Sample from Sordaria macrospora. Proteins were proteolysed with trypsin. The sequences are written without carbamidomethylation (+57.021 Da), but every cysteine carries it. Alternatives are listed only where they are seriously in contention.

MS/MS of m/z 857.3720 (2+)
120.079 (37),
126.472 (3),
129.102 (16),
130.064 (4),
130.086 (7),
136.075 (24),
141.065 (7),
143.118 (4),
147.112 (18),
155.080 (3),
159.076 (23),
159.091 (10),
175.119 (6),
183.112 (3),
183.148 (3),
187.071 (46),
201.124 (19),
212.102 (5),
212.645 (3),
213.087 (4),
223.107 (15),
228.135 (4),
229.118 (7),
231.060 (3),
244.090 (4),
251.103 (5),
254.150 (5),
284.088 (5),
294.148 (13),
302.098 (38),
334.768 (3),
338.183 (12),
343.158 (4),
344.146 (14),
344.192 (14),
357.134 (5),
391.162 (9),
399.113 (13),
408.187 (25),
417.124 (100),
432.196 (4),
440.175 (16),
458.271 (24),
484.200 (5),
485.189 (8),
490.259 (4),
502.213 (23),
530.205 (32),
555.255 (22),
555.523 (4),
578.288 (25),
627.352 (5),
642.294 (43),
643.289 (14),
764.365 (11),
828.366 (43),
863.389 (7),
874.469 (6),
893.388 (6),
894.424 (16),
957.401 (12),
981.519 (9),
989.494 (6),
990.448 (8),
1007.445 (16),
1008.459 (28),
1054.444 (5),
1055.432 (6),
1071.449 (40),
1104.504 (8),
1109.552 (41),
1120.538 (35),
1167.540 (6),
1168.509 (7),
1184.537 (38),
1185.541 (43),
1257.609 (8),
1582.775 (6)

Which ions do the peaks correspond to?
120.079 F immonium, 129.102 y1-H2O, 130.086 y1-NH3, 147.112 y1, 159.076 a2, 159.091 W immonium, 187.071 b2, 201.124 internal DI-CO, 228.135 internal LN, 229.118 internal DI, 231.060 internal DD, 244.090 internal NE, 284.088 b3-H2O, 294.148 y2, 302.098 b3, 344.146 internal DDI, 344.192 y3-CH4SO, 391.162 y3-NH3, 399.113 b4-H2O, 408.187 y3, 417.124 b4, 502.213 a5, 530.205 b5, 555.255 y4, 578.288 y5-CH4SO, 642.294 y5, 643.289 b6, 764.365 y6-CH4SO, 828.366 y6, 957.401 y7, 1054.444 b9-H2O, 1055.432 b9-NH3, 1071.449 y8, 1120.538 y9-CH4SO, 1184.537 y9, 1185.541 y9 13C

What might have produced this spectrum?
DADDILNEWSFNM[Oxidation]K (99%)